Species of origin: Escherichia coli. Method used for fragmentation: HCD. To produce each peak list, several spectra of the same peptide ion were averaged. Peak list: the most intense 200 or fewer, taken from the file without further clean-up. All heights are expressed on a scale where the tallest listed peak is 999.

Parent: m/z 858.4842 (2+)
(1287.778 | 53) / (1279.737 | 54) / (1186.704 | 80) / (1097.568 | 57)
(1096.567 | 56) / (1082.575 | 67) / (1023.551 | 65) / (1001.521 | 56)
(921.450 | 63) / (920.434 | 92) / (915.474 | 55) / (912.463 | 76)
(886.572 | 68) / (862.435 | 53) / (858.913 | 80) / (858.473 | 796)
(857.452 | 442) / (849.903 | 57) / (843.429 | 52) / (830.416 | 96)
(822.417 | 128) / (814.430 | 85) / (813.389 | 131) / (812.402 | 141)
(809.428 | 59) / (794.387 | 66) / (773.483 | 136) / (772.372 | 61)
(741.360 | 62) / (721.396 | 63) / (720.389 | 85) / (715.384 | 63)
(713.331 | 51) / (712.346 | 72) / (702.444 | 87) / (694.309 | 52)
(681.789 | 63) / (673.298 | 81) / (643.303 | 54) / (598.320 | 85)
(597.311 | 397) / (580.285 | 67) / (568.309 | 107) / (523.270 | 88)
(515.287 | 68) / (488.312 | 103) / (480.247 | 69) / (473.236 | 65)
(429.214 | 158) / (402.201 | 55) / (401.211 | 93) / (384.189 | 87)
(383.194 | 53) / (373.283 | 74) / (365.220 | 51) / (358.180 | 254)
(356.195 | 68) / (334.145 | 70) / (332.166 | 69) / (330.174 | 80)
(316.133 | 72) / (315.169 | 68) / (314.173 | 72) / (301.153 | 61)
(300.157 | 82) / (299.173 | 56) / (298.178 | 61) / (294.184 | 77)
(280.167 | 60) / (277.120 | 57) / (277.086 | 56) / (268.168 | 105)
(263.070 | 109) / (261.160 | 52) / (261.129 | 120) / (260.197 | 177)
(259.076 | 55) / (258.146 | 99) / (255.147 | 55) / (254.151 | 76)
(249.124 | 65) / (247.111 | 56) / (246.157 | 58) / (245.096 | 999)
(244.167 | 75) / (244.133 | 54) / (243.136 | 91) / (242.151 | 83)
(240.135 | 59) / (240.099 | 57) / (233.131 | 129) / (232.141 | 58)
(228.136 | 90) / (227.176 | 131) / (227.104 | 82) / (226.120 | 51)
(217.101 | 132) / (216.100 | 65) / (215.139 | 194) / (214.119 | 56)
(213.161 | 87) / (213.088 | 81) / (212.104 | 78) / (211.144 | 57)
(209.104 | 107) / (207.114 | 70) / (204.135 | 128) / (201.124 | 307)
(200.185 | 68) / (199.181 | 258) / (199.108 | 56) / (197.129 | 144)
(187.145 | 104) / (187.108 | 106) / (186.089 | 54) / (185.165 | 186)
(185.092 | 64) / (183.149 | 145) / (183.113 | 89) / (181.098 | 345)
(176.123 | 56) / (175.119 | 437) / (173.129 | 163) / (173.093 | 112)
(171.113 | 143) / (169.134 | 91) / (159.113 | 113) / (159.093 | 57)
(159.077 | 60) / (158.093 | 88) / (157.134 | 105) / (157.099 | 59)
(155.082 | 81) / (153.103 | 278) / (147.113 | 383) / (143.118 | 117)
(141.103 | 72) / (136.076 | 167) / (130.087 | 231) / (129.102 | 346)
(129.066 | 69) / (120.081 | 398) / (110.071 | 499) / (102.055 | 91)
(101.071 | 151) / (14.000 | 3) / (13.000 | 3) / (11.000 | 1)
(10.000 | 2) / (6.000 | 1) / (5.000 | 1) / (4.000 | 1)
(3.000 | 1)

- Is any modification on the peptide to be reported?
  Yes - oxidation on M2.

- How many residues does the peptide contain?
  17 residues long.

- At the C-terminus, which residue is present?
  K (lysine).

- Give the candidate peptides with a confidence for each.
  - PM[+15.9949]LATGGSVIATIDLLK - very high

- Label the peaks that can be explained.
  129.102: y1-H2O, 130.087: y1-NH3, 147.113: y1, 181.098: b2-CH4SO, 216.100: internal TGG, 217.101: a2, 226.120: internal GSV-H2O, 244.133: internal GSV, 245.096: b2, 260.197: y2, 294.184: b3-CH4SO, 301.153: internal GGSV, 332.166: internal M[+15.9949]LA, 358.180: b3, 365.220: b4-CH4SO, 373.283: y3, 401.211: internal ATID, 429.214: b4, 488.312: y4, 702.444: y6, 713.331: b8-H2O, 773.483: y7, 812.402: b9-H2O, 830.416: b9, 886.572: y8, 1097.568: b12-H2O, 1186.704: y12, 1287.778: y13

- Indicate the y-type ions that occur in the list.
  y1, y2, y3, y4, y6, y7, y8, y12 and y13.